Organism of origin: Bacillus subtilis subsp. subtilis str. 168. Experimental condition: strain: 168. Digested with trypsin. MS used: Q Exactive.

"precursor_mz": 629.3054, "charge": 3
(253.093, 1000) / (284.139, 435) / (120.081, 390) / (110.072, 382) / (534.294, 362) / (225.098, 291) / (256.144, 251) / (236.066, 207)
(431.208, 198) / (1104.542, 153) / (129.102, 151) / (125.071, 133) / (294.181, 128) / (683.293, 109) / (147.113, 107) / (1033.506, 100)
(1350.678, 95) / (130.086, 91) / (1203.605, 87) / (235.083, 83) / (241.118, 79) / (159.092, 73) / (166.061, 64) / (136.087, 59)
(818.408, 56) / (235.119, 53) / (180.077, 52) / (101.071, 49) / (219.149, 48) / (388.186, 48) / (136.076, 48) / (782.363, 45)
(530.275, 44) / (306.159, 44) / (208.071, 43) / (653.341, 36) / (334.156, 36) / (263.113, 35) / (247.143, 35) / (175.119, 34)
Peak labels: {"101.07": "imm. Q", "110.07": "imm. H", "120.08": "imm. F", "129.10": "y1-H2O", "130.09": "y1-NH3", "147.11": "y1", "159.09": "imm. W", "219.15": "FV-CO internal", "225.10": "a2", "235.08": "b2-H2O", "235.12": "HP internal", "241.12": "PE[Methyl] internal", "247.14": "FV internal", "253.09": "b2", "256.14": "PW-CO internal", "284.14": "PW internal", "294.18": "y2", "306.16": "WF-CO internal", "334.16": "WF internal", "388.19": "PE[Methyl]F internal", "431.21": "PWF internal", "530.28": "PWFV internal", "534.29": "y4", "653.34": "y5-H2O", "683.29": "b5", "782.36": "b6", "818.41": "y6", "1033.51": "y8", "1104.54": "y9", "1203.61": "y10", "1350.68": "y11"}
Assignment: DHPWFVASQFHPE[Methyl]FK
How sure: very likely, 90%
Monoisotopic mass: 1884.8948 Da
Matched intensity: 88%
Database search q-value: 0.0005
Source protein: CTP synthase (pyrG, P13242)
Residues: 497-511
Residues the ladder does not order: D1-H2, P3-W4, S8-Q9, F10-H11, P12-E13